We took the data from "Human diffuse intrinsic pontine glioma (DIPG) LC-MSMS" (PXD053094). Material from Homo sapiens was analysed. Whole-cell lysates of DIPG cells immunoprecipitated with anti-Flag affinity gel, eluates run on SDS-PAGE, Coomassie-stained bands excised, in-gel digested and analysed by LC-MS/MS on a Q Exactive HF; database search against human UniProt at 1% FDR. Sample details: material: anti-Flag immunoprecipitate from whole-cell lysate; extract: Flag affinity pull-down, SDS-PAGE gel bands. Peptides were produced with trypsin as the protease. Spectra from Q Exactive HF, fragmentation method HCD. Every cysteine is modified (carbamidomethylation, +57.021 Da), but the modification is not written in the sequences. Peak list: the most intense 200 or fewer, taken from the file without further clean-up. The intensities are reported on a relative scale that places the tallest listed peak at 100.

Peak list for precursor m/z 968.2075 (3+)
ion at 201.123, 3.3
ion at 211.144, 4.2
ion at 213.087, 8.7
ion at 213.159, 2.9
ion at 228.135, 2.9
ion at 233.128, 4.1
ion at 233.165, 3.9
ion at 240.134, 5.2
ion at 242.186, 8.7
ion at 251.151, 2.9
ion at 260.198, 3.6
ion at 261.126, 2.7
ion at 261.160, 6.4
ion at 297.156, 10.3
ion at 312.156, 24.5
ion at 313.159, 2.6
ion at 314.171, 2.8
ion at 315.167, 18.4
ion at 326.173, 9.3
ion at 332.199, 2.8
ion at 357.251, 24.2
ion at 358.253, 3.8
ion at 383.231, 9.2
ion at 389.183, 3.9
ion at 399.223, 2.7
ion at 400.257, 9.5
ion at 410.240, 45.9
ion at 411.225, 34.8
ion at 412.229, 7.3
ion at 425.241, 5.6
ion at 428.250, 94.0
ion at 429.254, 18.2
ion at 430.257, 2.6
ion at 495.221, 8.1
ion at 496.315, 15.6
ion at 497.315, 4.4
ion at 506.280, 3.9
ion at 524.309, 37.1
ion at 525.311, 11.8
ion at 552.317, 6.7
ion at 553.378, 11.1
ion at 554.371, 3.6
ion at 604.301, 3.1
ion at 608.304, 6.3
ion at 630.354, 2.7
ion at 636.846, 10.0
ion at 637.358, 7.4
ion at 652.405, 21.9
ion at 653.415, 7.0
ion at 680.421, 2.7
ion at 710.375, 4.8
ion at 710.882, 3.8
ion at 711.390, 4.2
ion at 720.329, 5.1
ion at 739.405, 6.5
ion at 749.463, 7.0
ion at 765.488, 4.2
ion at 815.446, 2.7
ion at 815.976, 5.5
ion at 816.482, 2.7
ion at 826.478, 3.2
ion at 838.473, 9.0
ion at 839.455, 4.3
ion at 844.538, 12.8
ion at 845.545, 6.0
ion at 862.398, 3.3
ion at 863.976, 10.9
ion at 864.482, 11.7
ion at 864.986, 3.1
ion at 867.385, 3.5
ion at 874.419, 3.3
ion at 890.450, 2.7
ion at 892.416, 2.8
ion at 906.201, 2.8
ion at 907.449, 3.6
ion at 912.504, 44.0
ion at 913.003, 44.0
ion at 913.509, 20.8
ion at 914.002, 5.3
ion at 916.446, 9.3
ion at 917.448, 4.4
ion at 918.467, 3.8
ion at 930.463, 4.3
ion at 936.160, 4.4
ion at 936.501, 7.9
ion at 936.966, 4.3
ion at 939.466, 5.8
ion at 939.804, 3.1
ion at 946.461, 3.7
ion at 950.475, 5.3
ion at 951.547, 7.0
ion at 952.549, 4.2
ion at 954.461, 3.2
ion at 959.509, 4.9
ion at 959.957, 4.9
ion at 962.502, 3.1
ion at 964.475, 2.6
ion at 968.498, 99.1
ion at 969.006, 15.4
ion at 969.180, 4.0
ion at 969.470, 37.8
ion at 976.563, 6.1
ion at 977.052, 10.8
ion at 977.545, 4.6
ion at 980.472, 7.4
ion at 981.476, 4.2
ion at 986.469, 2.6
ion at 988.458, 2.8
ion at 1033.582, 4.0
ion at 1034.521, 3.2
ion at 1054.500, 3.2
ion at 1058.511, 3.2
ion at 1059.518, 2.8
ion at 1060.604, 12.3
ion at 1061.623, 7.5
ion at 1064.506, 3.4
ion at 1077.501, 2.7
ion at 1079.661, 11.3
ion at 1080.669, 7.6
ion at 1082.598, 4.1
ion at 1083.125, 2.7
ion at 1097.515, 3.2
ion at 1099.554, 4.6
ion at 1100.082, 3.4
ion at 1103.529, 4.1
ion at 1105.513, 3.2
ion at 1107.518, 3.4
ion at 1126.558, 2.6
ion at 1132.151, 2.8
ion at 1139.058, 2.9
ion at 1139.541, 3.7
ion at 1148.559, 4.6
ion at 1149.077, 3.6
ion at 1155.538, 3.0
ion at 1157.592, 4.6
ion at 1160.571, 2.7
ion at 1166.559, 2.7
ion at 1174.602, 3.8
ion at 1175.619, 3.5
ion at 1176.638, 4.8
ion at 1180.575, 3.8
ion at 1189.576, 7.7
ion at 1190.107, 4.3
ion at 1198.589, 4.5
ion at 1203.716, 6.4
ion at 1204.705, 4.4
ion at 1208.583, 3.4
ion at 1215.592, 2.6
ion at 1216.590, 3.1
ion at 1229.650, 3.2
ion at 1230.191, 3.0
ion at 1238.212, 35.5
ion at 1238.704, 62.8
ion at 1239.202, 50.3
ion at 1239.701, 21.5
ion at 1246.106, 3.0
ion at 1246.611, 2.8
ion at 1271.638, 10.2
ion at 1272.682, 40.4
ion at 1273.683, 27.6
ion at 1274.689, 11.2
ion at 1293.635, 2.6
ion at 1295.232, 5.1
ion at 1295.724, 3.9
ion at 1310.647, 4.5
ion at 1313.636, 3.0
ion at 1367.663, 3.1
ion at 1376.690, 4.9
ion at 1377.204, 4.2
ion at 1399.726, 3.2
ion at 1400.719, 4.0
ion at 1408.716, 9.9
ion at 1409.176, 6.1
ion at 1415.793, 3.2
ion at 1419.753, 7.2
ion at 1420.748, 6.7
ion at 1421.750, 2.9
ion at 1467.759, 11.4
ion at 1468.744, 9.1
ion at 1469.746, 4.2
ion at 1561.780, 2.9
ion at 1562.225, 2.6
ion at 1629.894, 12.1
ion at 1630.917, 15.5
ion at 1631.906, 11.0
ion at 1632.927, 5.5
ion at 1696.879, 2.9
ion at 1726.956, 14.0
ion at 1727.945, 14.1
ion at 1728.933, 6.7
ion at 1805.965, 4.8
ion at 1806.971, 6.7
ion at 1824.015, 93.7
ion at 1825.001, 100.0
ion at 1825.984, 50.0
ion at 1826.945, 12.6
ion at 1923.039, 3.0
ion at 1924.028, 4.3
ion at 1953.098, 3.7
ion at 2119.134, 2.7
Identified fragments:
* 260.198 = y2
* 357.251 = y3
* 553.378 = y5
* 844.538 = y7
* 1060.604 = y9
* 1272.682 = y11
* 636.846 = y11(2+)
* 1419.753 = y12
* 710.375 = y12(2+)
* 1629.894 = y14
* 815.446 = y14(2+)
* 1726.956 = y15
* 863.976 = y15(2+)
* 1824.015 = y16
* 912.504 = y16(2+)
* 976.563 = y17(2+)
* 1132.151 = y20(2+)
* 1238.212 = y22(2+)
* 906.201 = y24(3+)
* 315.167 = b3
* 428.250 = b4
* 739.405 = b7
* 838.473 = b8
* 951.547 = b9
* 1079.661 = b10
* 815.976 = b15(2+)
* 242.186 = y2-H2O
* 1805.965 = y16-H2O
* 1806.971 = y16-NH3
* 297.156 = b3-H2O
* 410.240 = b4-H2O
* 411.225 = b4-NH3
* 312.156 = b6-NH3(2+)
* 1061.623 = b10-H2O
* 400.257 = a4
* 211.144 = internal LP
* 213.087 = internal PD
* 213.159 = internal VL
* 233.165 = internal LF-CO
* 261.160 = internal LF
* 314.171 = internal DVV
* 326.173 = internal LPD
* 425.241 = internal LPDV
* 524.309 = internal PDVVL
* 552.317 = internal PPPLF
* 652.405 = internal PDVVLK
* 358.253 = y3 isotope
* 412.229 = b4-NH3 isotope
* 429.254 = b4 isotope
* 430.257 = b4 2nd isotope
* 525.311 = internal PDVVL isotope
* 710.882 = y12(2+) isotope
* 816.482 = b15(2+) isotope
* 845.545 = y7 isotope
* 864.482 = y15(2+) isotope
* 864.986 = y15(2+) 2nd isotope
* 913.003 = y16(2+) isotope
* 913.509 = y16(2+) 2nd isotope
* 914.002 = y16(2+) 3rd isotope
* 952.549 = b9 isotope
* 1080.669 = b10 isotope
* 1238.704 = y22(2+) isotope
* 1239.202 = y22(2+) 2nd isotope
* 1239.701 = y22(2+) 3rd isotope
* 1273.683 = y11 isotope
* 1274.689 = y11 2nd isotope
* 1420.748 = y12 isotope
* 1421.750 = y12 2nd isotope
* 1727.945 = y15 isotope
Putative peptide: GEKLPDVVLKPPPLFPDTDYKPVPLK
Estimated confidence: strong
Elemental formula: C139H220N30O37; Backbone bonds with an ion: 17 of 25; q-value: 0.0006